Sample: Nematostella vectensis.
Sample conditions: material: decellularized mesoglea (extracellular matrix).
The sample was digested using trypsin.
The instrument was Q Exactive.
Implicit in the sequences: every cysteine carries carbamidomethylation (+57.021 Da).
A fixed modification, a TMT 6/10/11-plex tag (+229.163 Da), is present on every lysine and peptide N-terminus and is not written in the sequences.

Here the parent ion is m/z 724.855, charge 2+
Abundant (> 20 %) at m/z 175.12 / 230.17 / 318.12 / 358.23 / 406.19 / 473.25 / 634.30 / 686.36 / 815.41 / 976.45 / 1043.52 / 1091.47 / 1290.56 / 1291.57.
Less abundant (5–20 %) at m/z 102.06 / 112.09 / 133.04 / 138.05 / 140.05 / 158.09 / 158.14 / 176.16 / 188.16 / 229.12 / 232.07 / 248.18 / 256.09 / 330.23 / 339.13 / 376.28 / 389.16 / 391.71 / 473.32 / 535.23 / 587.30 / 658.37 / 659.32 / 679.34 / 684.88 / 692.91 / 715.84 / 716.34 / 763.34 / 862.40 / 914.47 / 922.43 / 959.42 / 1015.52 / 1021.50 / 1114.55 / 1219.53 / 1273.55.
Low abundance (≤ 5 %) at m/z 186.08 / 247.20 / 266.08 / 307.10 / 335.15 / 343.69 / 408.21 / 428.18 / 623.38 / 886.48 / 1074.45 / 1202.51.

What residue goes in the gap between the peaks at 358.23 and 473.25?
Gap 115.02: aspartate (D), residue mass 115.03.

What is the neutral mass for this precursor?
Taking the proton mass 1.00728 off the m/z and then multiplying by 2 gives 1447.695 Da.

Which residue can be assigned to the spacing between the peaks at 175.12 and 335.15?
The spacing of 160.03 matches cysteine (C) with carbamidomethylation, whose residue mass is 160.03.

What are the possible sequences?
1. QDNVEVEACR: 99%

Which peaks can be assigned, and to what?
ion	m/z
y1	175.12
y2	335.15
y3	406.19
y4	535.23
y5	634.30
y6	763.34
y7	862.40
y8	976.45
y9	1091.47
b1	358.23
b2	473.25
b3	587.30
b4	686.36
b5	815.41
b6	914.47
b7	1043.52
b8	1114.55
y1-NH3	158.09
y2-NH3	318.12
y3-NH3	389.16
y8-NH3	959.42
y9-NH3	1074.45
a1	330.23
a4	658.37
a6	886.48
a7	1015.52
prec-H2O^2	715.84
prec-NH3^2	716.34
internal-VE	229.12
internal-AC	232.07
immonium E	102.06
immonium R-NH3	112.09
immonium C(cam)	133.04
intact tag	230.17